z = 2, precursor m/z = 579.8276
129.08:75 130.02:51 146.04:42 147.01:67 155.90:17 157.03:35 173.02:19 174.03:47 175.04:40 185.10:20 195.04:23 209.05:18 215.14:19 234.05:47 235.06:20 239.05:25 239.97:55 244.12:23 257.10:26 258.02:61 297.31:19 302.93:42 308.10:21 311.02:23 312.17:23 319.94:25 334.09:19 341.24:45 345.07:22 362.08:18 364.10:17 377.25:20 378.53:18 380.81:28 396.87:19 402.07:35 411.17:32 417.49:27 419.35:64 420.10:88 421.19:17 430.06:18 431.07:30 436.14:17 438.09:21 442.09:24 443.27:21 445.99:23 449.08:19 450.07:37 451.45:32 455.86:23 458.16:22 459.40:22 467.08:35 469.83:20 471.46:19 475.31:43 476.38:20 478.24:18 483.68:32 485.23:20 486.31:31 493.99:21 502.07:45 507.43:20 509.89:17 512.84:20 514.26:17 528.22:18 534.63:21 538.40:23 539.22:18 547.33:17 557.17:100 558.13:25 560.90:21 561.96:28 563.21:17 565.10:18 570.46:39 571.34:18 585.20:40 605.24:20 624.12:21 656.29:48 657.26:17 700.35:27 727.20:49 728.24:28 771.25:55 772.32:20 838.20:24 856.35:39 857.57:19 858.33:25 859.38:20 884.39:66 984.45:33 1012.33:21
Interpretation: EQVSLKEK(ac)R (long shot, 20%) / EQVSLK(ac)EKR (long shot, 15%) / (ac)-EQVSLKEKR (long shot, 10%)
Observed mass: 1157.641 Da
Matched peaks (top candidate): y1-H2O (157.03); b2-H2O (239.97); b2 (258.02); y2 (345.07); y7(2+) (451.45); b5 (557.17); b5 M+1 (558.13); p-H2O(2+) (570.46); b8 (984.45)

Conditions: Sample organism: Mus musculus. Acquisition instrument: Orbitrap Fusion Lumos. Expect fragment mass errors of up to 0.5 m/z.